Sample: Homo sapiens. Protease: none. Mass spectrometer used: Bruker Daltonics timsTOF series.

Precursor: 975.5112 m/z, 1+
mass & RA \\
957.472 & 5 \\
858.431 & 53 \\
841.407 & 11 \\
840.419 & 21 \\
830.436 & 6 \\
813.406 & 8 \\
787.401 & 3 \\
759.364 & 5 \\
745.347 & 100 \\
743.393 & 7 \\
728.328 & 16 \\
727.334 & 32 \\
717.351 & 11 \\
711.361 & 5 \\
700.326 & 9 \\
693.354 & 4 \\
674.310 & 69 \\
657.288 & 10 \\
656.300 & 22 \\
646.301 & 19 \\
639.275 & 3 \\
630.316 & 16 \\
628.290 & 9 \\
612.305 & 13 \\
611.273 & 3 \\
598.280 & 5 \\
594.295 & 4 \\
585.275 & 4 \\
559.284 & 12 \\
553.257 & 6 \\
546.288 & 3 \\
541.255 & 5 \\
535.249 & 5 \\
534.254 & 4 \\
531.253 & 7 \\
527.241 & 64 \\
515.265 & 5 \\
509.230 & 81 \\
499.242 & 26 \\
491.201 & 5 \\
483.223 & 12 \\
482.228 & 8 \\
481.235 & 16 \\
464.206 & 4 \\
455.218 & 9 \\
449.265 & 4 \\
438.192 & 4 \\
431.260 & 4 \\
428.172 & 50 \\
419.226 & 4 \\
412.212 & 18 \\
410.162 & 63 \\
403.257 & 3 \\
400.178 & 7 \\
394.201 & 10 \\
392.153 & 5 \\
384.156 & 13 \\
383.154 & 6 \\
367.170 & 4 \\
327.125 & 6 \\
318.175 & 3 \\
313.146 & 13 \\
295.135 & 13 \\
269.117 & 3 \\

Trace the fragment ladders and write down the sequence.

With m/z 975.5112 and charge 1+, the precursor has a neutral mass of 974.504 Da.

Take a proton (1.007) as the start and read the b series from the N-terminus:
b 327.125: +326.118 = a gap consistent with Y + Y
b 428.172: +101.047 = T
b 527.241: +99.069 = V
b 674.310: +147.069 = F
b 745.347: +71.037 = A
b 858.431: +113.084 = L/I
From the end of the b ladder to the whole peptide (MH+, less water): 99.07 = V

These steps get as far as {326.118}TVFALV, leaving the gaps open. Leu and Ile weigh the same, so both are written L.

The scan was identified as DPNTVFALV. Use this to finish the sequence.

The gap of 326.118 is DPN, calculated 326.123.
Total: 974.507 Da calculated, 974.504 Da from the precursor.

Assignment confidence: confident
Marked peaks:
mz,ion
449.265,y4
327.125,b3
428.172,b4
527.241,b5
674.310,b6
745.347,b7
858.431,b8
431.260,y4-H2O
410.162,b4-H2O
509.230,b5-H2O
656.300,b6-H2O
657.288,b6-NH3
727.334,b7-H2O
728.328,b7-NH3
840.419,b8-H2O
841.407,b8-NH3
400.178,a4
499.242,a5
717.351,a7
830.436,a8
295.135,PNT-H2O internal
313.146,PNT internal
318.175,VFA internal
412.212,PNTV internal
419.226,TVFA internal
559.284,PNTVF internal
630.316,PNTVFA internal